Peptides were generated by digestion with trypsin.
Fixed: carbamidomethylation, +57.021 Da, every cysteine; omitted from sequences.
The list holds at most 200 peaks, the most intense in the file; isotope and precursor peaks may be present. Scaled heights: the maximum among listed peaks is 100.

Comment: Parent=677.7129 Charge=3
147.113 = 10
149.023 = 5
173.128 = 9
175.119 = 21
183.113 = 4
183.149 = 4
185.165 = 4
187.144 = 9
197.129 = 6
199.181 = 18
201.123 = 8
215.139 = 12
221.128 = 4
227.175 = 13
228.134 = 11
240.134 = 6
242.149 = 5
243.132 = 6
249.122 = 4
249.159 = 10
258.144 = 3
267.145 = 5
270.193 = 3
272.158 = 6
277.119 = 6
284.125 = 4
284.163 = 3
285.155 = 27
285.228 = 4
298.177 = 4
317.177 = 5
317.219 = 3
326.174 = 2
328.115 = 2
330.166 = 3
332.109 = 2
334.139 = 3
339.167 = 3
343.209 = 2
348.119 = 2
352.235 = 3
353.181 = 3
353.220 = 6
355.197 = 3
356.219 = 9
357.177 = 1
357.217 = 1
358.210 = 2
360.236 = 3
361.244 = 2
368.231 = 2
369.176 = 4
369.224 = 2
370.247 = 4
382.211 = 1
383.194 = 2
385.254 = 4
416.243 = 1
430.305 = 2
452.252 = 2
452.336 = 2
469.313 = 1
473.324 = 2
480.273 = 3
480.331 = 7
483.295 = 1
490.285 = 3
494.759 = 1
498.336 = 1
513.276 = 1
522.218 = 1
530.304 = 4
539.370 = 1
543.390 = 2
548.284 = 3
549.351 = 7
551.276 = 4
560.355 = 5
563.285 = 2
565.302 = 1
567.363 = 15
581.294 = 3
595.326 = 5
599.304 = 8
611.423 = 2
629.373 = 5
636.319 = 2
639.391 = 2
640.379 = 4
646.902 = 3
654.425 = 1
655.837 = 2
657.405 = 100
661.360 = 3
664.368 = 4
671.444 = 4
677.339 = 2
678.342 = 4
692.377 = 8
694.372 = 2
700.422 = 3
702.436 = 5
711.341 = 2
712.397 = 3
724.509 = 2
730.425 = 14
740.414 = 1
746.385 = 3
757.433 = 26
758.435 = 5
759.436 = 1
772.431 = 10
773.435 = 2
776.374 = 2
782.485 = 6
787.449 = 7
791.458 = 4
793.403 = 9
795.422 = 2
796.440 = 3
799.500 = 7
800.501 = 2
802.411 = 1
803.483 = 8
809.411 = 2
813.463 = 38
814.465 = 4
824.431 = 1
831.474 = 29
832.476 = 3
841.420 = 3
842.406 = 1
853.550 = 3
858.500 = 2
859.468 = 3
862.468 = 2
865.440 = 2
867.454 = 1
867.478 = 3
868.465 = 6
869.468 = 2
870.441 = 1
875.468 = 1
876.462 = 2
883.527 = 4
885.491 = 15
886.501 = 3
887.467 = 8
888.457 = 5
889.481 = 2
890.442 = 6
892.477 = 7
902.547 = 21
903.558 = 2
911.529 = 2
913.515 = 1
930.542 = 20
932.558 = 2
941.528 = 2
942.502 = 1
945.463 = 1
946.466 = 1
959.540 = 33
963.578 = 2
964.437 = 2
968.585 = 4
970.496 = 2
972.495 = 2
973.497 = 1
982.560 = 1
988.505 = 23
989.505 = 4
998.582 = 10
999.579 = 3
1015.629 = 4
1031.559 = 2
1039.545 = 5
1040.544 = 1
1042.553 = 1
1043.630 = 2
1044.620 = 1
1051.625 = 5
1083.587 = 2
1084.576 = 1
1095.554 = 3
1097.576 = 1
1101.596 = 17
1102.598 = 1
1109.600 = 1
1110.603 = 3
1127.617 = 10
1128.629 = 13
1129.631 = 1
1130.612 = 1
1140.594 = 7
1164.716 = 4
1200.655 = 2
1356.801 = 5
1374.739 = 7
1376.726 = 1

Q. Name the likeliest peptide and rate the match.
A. RIPISYTVLTDDPSLGKR, 0.99

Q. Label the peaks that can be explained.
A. y1 +R 175.119; y3 +GK 360.236; y4 +L 473.324; y5 +S 560.355; y6 +P 657.405; y7 +D 772.431; y8 +D 887.467; y9 +T 988.505; y9^2 494.759; y10 +L 1101.596; y11 +V 1200.655; b2 +RI 270.193; b4 +PI 480.331; b5 +S 567.363; b6 +Y 730.425; b7 +T 831.474; b7^2 416.243; b8 +V 930.542; b9 +L 1043.630; b12 +TDD 1374.739; y3-NH3 343.209; y6-H2O 639.391; y6-NH3 640.379; y8-NH3 870.441; y9-H2O 970.496; y10-H2O 1083.587; y15-NH3^2 824.431; b5-H2O 549.351; b7-H2O 813.463; b8-NH3 913.515; a4 452.336; a5 539.370; a7 803.483; a8 902.547; a9 1015.629; int SLG-H2O 240.134; int SLG 258.144; int PIS 298.177; int DDP 328.115; int LTD 330.166; int TDD 332.109; int PSLG 355.197; int PSLGK 483.295; int PISYTV 661.360; y7+i 773.435; b7-H2O+i 814.465; b7+i 832.476; a8+i 903.558; y9+i 989.505; y10+i 1102.598

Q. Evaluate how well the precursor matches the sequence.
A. From the calculated m/z, 677.7126, an error of +0.4 ppm follows.

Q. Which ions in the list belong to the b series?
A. b2, b4, b5, b6, b7, b8, b9 and b12.